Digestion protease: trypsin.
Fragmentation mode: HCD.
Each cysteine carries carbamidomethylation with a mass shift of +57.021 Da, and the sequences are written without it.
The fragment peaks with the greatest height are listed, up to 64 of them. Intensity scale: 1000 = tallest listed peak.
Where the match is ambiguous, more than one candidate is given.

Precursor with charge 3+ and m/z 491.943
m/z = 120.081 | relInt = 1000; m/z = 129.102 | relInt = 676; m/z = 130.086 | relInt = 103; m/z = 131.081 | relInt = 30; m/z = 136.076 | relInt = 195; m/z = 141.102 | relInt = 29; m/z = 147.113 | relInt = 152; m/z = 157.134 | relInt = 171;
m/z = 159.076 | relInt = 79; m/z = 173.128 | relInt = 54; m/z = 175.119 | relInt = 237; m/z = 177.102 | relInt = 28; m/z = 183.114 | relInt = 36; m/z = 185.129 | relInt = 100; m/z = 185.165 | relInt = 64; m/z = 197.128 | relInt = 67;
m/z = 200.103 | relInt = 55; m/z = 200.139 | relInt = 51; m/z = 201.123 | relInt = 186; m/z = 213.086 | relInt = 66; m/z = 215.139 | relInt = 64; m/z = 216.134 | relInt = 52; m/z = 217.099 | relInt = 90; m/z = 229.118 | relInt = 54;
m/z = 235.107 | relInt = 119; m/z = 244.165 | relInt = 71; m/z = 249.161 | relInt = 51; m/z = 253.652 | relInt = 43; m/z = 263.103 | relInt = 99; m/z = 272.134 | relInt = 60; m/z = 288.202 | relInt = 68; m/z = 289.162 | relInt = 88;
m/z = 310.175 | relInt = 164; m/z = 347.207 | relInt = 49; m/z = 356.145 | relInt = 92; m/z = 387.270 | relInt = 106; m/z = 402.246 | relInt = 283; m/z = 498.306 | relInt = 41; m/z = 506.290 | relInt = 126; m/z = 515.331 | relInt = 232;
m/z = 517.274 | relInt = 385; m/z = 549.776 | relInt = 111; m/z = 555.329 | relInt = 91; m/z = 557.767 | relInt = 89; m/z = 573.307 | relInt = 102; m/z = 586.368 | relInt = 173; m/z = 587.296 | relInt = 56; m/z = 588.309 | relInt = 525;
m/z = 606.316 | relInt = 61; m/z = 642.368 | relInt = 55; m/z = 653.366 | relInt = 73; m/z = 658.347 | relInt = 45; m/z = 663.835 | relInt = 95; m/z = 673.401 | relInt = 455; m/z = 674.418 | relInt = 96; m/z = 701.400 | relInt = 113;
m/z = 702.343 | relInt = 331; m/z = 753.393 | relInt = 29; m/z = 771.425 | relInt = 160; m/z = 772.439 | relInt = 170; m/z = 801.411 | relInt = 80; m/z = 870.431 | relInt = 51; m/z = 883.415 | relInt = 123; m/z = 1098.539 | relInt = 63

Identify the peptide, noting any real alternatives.
KFAPEEVSAQVLR - very likely

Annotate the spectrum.
120.081 F immonium, 175.119 y(1), 288.202 y(2), 347.207 b(3), 356.145 PEE internal, 387.270 y(3), 498.306 y(4)-NH3, 515.331 y(4), 573.307 b(5), 586.368 y(5), 673.401 y(6), 702.343 b(6), 801.411 b(7), 870.431 b(8)-H2O

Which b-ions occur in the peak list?
b3, b5, b6 and b7.

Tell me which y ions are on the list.
y1, y2, y3, y4, y5 and y6.

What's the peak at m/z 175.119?
The ion y(1) gives the peak at m/z 175.119; it corresponds to the last residue (R), charge 1+.

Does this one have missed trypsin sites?
1, namely after K1.